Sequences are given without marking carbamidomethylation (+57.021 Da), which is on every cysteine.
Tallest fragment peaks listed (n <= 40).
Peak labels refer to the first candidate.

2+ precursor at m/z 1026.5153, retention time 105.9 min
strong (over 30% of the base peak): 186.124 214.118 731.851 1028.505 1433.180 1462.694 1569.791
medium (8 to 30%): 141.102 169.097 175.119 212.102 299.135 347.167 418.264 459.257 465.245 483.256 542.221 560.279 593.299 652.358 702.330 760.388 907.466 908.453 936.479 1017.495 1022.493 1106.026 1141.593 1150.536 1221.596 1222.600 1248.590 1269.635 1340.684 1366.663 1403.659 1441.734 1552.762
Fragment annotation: y4 at 418.264, b6-H2O at 465.245, b6 at 483.256, b7-H2O at 593.299, y9 at 1028.505, y10 at 1141.593, y11 at 1269.635, y12 at 1340.684, y13 at 1441.734, y14-NH3 at 1552.762, y14 at 1569.791
Shortlist:
  GAGPTVQTAQIFNDAYGLTK (0.90)
Mods: none
Molecular formula: C91H142N24O30
Mass error: -8.0 ppm
Intensity explained: 26%
Bond coverage: 7 of 19
Order not fixed by the main ion series: G1-V6, F12-Y16, G17-K20

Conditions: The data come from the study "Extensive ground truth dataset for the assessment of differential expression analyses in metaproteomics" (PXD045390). The proteins had been digested by trypsin. MS instrument: Orbitrap Exploris 480 | fragmentation: HCD.